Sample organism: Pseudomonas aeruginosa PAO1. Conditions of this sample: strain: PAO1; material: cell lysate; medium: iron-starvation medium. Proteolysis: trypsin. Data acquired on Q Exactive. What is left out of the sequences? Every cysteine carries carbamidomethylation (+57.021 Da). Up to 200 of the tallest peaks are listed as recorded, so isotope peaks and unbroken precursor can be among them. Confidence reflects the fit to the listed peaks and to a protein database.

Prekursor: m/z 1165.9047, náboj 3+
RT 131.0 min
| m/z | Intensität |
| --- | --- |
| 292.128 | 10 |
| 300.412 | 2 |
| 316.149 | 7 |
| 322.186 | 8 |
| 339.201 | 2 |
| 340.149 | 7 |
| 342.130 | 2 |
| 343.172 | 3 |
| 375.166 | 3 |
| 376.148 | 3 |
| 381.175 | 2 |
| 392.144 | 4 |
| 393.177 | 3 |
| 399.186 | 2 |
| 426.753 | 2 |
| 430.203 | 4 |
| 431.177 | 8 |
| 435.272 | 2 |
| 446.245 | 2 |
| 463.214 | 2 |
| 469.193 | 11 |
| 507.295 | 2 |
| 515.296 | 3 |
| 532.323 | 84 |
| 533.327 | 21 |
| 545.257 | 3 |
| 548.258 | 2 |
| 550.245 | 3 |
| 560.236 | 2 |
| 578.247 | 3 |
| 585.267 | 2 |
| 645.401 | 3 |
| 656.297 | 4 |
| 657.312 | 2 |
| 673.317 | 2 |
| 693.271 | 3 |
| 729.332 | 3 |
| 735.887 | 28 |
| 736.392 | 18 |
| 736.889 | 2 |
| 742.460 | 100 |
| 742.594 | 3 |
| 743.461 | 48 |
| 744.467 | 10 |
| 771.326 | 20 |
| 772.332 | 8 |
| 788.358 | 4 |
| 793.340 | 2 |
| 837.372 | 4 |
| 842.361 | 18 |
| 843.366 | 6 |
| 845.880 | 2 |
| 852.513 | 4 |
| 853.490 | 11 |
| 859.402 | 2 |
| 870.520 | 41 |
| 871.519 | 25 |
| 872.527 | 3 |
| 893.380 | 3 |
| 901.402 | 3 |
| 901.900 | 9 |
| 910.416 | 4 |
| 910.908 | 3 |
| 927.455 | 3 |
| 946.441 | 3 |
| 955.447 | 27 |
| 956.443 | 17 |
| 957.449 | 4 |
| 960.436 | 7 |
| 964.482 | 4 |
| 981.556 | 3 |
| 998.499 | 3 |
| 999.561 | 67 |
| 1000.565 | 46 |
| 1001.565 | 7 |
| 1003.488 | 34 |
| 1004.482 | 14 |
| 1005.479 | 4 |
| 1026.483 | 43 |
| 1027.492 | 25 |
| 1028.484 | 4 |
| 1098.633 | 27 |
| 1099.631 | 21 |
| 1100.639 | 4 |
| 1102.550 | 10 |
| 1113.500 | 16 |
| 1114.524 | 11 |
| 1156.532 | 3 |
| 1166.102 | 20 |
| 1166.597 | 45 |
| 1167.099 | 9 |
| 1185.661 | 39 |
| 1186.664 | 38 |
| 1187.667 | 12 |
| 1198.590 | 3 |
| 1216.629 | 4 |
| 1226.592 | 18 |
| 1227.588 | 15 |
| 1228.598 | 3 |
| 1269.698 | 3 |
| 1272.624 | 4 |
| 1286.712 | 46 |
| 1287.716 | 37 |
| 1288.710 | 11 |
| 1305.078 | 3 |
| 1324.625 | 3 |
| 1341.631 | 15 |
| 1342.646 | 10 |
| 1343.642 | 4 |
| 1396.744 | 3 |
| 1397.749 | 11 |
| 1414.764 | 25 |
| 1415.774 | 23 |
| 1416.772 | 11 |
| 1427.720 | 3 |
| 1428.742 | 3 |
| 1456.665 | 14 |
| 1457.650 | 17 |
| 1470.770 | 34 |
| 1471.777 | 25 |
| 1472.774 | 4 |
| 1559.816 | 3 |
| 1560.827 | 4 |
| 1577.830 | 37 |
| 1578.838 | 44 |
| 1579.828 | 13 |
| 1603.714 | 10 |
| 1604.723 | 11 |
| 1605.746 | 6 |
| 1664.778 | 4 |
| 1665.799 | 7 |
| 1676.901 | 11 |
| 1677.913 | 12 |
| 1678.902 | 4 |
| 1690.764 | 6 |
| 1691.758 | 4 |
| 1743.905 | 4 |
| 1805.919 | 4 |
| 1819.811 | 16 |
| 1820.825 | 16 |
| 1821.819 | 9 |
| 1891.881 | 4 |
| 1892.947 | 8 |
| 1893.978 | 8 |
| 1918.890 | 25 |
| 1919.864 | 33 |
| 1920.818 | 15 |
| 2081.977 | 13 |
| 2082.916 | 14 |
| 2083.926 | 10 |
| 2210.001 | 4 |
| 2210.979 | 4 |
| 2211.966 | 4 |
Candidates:
- ADRSPEDALASLDDFSEVYQTSVEQPLPLFR [99%]
Formula: C154H235N39O54
Bond coverage: 26 of 30
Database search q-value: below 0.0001
Protein's organism: Pseudomonas aeruginosa
Measured neutral mass: 3494.692 Da
Order not fixed by the main ion series: A1-R3, P5-E6, F30-R31
Peaks accounted for: 292.128 -> internal YQ | 316.149 -> internal SLD | 322.186 -> y_2 | 339.201 -> internal QPL | 342.130 -> internal PED | 343.172 -> b_3 | 375.166 -> internal YQT-H2O | 393.177 -> internal YQT | 430.203 -> b_4 | 431.177 -> internal SLDD | 435.272 -> y_3 | 463.214 -> internal FSEV | 515.296 -> y_4-NH3 | 532.323 -> y_4 | 533.327 -> y_4 13C | 548.258 -> b_11-H2O(2+) | 645.401 -> y_5 | 656.297 -> b_6 | 742.460 -> y_6 | 743.461 -> y_6 13C | 744.467 -> y_6 13C2 | 771.326 -> b_7 | 772.332 -> b_7 13C | 837.372 -> b_16-NH3(2+) | 842.361 -> b_8 | 843.366 -> b_8 13C | 845.880 -> b_16(2+) | 853.490 -> y_7-NH3 | 870.520 -> y_7 | 871.519 -> y_7 13C | 872.527 -> y_7 13C2 | 901.402 -> b_17-H2O(2+) | 901.900 -> b_17-NH3(2+) | 910.416 -> b_17(2+) | 927.455 -> a_9 | 955.447 -> b_9 | 956.443 -> b_9 13C | 957.449 -> b_9 13C2 | 981.556 -> y_8-H2O | 999.561 -> y_8 | 1000.565 -> y_8 13C | 1001.565 -> y_8 13C2 | 1026.483 -> b_10 | 1027.492 -> b_10 13C | 1098.633 -> y_9 | 1099.631 -> y_9 13C | 1100.639 -> y_9 13C2 | 1113.500 -> b_11 | 1185.661 -> y_10 | 1186.664 -> y_10 13C | 1187.667 -> y_10 13C2 | 1226.592 -> b_12 | 1227.588 -> b_12 13C | 1228.598 -> b_12 13C2 | 1269.698 -> y_11-NH3 | 1286.712 -> y_11 | 1287.716 -> y_11 13C | 1288.710 -> y_11 13C2 | 1305.078 -> b_24-NH3(2+) | 1341.631 -> b_13 | 1342.646 -> b_13 13C | 1343.642 -> b_13 13C2 | 1396.744 -> y_12-H2O | 1397.749 -> y_12-NH3 | 1414.764 -> y_12 | 1415.774 -> y_12 13C | 1416.772 -> y_12 13C2 | 1456.665 -> b_14 | 1559.816 -> y_13-H2O | 1560.827 -> y_13-NH3 | 1577.830 -> y_13 | 1578.838 -> y_13 13C | 1579.828 -> y_13 13C2 | 1603.714 -> b_15 | 1604.723 -> b_15 13C | 1676.901 -> y_14 | 1677.913 -> y_14 13C | 1690.764 -> b_16 | 1691.758 -> b_16 13C | 1805.919 -> y_15 | 1819.811 -> b_17 | 1820.825 -> b_17 13C | 1821.819 -> b_17 13C2 | 1892.947 -> y_16 | 1918.890 -> b_18 | 2210.001 -> b_20